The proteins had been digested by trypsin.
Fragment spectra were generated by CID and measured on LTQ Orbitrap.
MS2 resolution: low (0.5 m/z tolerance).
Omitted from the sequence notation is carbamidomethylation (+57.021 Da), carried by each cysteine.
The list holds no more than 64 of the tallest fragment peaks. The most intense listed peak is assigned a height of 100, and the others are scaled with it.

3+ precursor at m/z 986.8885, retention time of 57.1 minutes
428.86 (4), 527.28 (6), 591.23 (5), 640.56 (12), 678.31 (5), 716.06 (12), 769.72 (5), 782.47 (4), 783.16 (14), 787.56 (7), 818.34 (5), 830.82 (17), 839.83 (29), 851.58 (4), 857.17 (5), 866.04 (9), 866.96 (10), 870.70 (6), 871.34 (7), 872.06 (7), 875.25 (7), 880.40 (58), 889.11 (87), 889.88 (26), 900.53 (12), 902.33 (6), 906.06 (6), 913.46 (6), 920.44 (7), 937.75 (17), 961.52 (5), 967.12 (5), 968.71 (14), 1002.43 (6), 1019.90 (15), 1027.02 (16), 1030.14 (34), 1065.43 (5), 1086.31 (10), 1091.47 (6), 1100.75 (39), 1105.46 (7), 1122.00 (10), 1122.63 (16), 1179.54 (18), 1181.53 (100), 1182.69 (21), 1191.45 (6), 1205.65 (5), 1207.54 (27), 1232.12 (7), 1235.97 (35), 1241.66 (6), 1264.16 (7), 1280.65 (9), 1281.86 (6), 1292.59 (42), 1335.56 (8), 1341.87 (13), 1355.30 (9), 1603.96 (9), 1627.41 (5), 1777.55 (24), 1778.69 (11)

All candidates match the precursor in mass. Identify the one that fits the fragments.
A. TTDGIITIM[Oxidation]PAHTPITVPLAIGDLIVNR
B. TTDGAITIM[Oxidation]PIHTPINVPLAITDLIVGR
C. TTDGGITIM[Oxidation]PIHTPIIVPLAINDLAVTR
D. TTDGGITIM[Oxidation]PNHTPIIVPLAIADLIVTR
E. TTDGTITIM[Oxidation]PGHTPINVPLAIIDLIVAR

Answer D: TTDGGITIM[Oxidation]PNHTPIIVPLAIADLIVTR. How many b and y ions does each candidate match? 9 for A, 3 for B, 15 for C, 27 for D and 2 for E.

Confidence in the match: 0.99
Marked peaks: [(591.23, "y11++"), (640.56, "y12++"), (678.31, "b13++"), (716.06, "y6"), (783.16, "b15++"), (830.82, "b16-H2O++"), (839.83, "b16++"), (880.40, "b17-H2O++"), (889.11, "b17++"), (900.53, "y8"), (906.06, "b9"), (937.75, "b18++"), (1027.02, "y19++"), (1030.14, "b20++"), (1086.31, "b21++"), (1091.47, "y20-H2O++"), (1100.75, "y20++"), (1122.00, "b22++"), (1179.54, "b23++"), (1181.53, "y11"), (1182.69, "y11 iso1"), (1207.54, "y22++"), (1235.97, "b24++"), (1264.16, "y23++"), (1280.65, "y12"), (1292.59, "y24++ or b25++"), (1341.87, "b26++"), (1355.30, "b13"), (1603.96, "y15"), (1777.55, "b17"), (1778.69, "b17 iso1")]